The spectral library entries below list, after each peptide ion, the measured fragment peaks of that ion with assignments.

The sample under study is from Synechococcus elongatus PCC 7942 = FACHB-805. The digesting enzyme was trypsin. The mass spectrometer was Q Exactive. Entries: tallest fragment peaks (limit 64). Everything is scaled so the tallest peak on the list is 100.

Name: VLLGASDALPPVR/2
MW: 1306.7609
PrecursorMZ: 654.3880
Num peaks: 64
101.071 10
102.055 10
120.081 21
121.076 8
130.050 33
136.076 38
143.118 7 LG-CO internal
147.076 54
158.092 6 y1-NH3
171.076 6
171.113 18 LG internal
173.128 7
175.119 24 y1
183.113 8
185.128 6 AL internal
185.165 100 a2
189.087 7
197.129 9 PV internal
199.071 11
199.180 8
201.123 13
203.102 9
211.118 10
213.160 64 b2
217.082 9
224.103 8
231.098 8
240.098 7
241.082 10
242.150 13 LGA internal
244.166 10
253.118 9
258.108 19
270.108 16
274.103 6 ASD internal
284.196 9 LLG internal
288.119 18
371.241 7 y3
391.233 6
426.197 6
444.209 5
451.266 20 y4-NH3
468.293 70 y4
543.339 6
549.313 6
571.334 12
581.376 11 y5
652.413 32 y6
656.425 9
684.417 17
767.440 13 y7
790.455 9
819.488 10
847.481 21
854.472 31 y8
918.555 16
925.509 12 y9
946.545 6
982.530 53 y10
1005.587 8
1015.572 8
1095.615 36 y11
1134.629 13
1162.618 6
Reliability: very high, 99%

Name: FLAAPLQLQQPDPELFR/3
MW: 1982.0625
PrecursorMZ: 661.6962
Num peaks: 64
101.071 44 imm. Q
103.055 4
115.087 4
120.081 100 imm. F
129.066 9
131.118 8
136.076 8
146.092 6
147.076 7
169.097 5 AP internal
175.119 18 y1
183.149 19 PL-CO internal
185.092 9 PD-CO internal
185.128 5 LA internal
197.128 7
199.108 4 PE-CO internal
211.144 19 PL internal
213.087 18 PD internal
214.155 3 LQ-CO internal
225.123 6
227.102 15 PE internal
228.170 6
233.165 67 a2
239.114 7
240.098 6
240.134 3 AAP internal
242.150 21 LQ internal
244.129 12
257.124 6 QQ internal
261.160 46 b2
305.161 4 y2-NH3
311.208 3
322.188 5 y2
331.186 8 y5++
332.197 30 b3
339.202 55 PLQ internal
340.186 8 PEL internal
353.181 6
358.213 3
370.209 5 QLQ internal
375.239 4 a4
403.234 9 b4
410.240 6 APLQ internal
424.293 3
435.272 15 y3
452.286 9 PLQL internal
469.313 3
481.278 4
492.251 6 y8-H2O++
500.285 6 b5
563.319 4
564.315 5 y4
580.344 6 PLQLQ internal
594.360 5
613.370 5 b6
644.337 6 y5-NH3
708.404 7 PLQLQQ internal
741.429 7 b7
776.393 6 y6
873.446 43 y7
984.479 7 y8-NH3
1001.499 9 y8
1129.563 8 y9
1242.645 4 y10
Reliability: very high, 99%